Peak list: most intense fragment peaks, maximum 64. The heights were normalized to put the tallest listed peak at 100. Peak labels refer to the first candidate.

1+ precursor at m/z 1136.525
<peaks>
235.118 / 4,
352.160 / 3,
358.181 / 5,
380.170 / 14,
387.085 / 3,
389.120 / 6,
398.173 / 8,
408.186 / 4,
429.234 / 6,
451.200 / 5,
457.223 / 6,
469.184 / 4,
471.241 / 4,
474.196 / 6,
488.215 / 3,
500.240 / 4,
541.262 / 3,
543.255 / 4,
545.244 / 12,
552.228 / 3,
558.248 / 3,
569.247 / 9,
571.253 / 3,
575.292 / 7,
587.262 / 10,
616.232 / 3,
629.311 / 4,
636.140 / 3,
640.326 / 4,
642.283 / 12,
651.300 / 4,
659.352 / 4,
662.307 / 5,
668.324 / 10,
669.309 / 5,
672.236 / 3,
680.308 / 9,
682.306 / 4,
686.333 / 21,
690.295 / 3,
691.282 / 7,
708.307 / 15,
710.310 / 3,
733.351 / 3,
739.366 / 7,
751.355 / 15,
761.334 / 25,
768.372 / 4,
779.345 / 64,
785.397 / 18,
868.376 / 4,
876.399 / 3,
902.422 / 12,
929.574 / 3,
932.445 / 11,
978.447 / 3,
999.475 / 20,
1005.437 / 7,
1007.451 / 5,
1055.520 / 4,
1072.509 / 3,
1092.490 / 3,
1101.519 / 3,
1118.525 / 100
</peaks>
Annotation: 429.234: y4, 739.366: y6, 902.422: y7, 999.475: y8, 235.118: b2, 398.173: b3, 545.244: b4, 708.307: b5, 779.345: b6, 876.399: b7, 1005.437: b8, 690.295: b5-H2O, 761.334: b6-H2O, 680.308: a5, 751.355: a6, 1118.525: parent-H2O, 408.186: internal PYF, 474.196: internal YFY, 571.253: internal PYFY, 642.283: internal PYFYA
Ranked matches:
* HPYFYAPEL (0.99)
Mods: none
Elemental formula: C57H73N11O14
Theoretical neutral mass: 1135.5338 Da
Intensity explained: 59%
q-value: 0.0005
Measured neutral mass: 1135.518 Da

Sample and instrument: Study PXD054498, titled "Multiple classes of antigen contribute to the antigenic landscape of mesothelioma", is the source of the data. Sample organism: Homo sapiens. Sample details: material: pleural effusion cells; clinical group: epithelioid malignant pleural mesothelioma; extract: HLA class I peptides (W6/32 immunoprecipitation). The peptides under study were measured in the absence of a protease digestion step. The spectra were recorded on Bruker Daltonics timsTOF series.